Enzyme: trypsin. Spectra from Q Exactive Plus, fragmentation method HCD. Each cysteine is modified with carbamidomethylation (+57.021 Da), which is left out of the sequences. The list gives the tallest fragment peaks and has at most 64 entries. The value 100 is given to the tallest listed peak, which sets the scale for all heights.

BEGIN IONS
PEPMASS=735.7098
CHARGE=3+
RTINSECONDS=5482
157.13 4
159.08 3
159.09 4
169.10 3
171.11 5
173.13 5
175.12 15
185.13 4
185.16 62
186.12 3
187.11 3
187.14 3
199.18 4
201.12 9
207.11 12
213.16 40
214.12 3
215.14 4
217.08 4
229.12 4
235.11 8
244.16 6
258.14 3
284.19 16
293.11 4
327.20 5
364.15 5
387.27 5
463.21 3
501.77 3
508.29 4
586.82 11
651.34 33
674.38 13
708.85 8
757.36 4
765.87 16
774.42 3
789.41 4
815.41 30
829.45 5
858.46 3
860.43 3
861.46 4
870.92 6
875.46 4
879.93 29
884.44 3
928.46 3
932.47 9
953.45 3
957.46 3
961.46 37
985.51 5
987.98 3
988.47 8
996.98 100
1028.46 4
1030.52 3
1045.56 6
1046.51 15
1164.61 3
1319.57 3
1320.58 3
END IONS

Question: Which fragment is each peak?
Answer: 175.12 is y1, 387.27 is y3, 674.38 is y6, 501.77 is y9²⁺, 586.82 is y11²⁺, 651.34 is y12²⁺, 765.87 is y14²⁺, 815.41 is y15²⁺, 879.93 is y16²⁺, 961.46 is y17²⁺, 996.98 is y18²⁺, 1046.51 is y19²⁺, 213.16 is b2, 284.19 is b3, 789.41 is b7, 708.85 is b13²⁺, 985.51 is y9-NH3, 870.92 is y16-H2O²⁺, 987.98 is y18-H2O²⁺, 988.47 is y18-NH3²⁺, 757.36 is b14-H2O²⁺, 957.46 is b18-H2O²⁺, 185.16 is a2, 159.08 is internal AS, 171.11 is internal VA, 186.12 is internal VN-CO, 201.12 is internal EV-CO, 207.11 is internal AY-CO, 214.12 is internal VN, 217.08 is internal SE, 229.12 is internal EV, 235.11 is internal AY, 293.11 is internal YE, 364.15 is internal AYE, 463.21 is internal VAYE

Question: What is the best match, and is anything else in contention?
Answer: {"IVAYEVNDEGIGRDASELVR": 0.99}

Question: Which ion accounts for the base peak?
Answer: The ion y18²⁺ accounts for m/z 996.98: the last 18 residues (AYEVNDEGIGRDASELVR), charge 2+.

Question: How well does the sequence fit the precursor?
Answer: The calculated value is m/z 735.7097, and the resulting error is +0.1 ppm.